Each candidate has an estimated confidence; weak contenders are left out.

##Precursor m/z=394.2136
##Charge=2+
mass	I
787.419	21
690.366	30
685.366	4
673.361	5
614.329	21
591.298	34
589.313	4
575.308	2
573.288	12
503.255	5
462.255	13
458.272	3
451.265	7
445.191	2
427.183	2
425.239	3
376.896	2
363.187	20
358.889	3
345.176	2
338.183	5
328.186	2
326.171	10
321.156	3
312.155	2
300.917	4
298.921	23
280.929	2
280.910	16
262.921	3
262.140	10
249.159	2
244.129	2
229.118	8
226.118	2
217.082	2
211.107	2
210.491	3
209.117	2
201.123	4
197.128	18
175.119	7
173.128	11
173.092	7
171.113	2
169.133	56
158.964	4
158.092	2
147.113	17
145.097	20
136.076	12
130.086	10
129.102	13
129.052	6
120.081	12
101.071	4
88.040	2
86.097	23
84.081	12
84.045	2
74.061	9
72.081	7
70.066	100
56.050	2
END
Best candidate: PVEVTDK
Chance of being right: 99%
Mods: none | Theoretical neutral mass: 786.4123 Da | Cleavages seen: 6 of 6 | Source protein: 4Fe-4S ferredoxin iron-sulfur binding domain protein (NVIE_000360, A0A060HBR3) | Location: 24-30 | Protein's organism: Nitrososphaera viennensis | Stretches of unproven order: none
Fragment annotation:
y1	147.113
y2	262.140
y3	363.187
y4	462.255
y5	591.298
y6	690.366
b2	197.128
b3	326.171
b4	425.239
y1-18	129.102
y1-17	130.086
y2-18	244.129
y3-18	345.176
y5-18	573.288
a2	169.133
precursor	787.419
VT-28 internal	173.128
VT internal	201.123
VE-18 internal	211.107
TD internal	217.082
VE internal	229.118
VEV internal	328.186
EVTD internal	445.191
immonium P	70.066
immonium V	72.081
immonium T	74.061
immonium E-18	84.045
immonium K-17	84.081
immonium D	88.040

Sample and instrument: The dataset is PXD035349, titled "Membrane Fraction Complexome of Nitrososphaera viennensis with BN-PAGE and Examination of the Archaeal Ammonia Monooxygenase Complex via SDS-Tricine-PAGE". The sample comes from Nitrososphaera viennensis EN76. The protease used was trypsin. The spectra were recorded on Q Exactive HF. The software merged each recognised isotope cluster into one peak at charge 1.